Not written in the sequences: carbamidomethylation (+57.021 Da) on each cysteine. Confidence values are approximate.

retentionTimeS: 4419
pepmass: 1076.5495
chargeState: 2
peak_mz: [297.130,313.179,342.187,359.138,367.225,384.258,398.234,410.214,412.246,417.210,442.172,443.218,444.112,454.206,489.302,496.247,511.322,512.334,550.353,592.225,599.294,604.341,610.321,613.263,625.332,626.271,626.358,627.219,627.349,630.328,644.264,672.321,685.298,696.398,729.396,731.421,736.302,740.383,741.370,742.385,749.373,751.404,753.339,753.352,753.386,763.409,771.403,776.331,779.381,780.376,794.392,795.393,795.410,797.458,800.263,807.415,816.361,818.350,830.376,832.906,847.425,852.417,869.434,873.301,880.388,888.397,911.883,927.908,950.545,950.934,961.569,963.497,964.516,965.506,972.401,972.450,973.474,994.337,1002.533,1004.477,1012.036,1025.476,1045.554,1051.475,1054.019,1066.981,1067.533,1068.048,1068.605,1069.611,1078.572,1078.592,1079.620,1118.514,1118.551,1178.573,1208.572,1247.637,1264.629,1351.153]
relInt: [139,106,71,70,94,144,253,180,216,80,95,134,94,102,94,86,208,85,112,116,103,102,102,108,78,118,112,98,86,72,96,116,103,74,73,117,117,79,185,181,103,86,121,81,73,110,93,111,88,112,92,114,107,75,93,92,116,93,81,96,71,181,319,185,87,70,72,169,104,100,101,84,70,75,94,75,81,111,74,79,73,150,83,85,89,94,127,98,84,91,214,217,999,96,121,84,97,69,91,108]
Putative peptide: LAQVVDDGAFTAGLAQVSFDK
Assignment confidence: highly likely, 90%
Theoretical neutral mass: 2151.0848 Da
Error: -0.2 ppm
Bond coverage: 7 of 20
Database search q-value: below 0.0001
Protein's organism: Homo sapiens
Precursor neutral mass: 2151.084 Da
Matched peaks: 869.434 = b9, 511.322 = b5, 741.370 = b7, 852.417 = b9-NH3, 1067.533 = prec-H2O 2+, 626.358 = b6, 780.376 = b8-H2O, 1068.048 = prec-NH3 2+, 794.392 = y7, 496.247 = y4, 964.516 = y9

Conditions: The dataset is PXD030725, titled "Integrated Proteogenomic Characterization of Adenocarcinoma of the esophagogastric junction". Sample species: Homo sapiens. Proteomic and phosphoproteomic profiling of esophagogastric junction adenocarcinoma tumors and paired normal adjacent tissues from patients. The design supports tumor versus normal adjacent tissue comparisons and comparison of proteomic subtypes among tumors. Conditions of this sample: material: esophagogastric junction tissue. Proteins were subjected to digestion with trypsin. MS used: autoflex.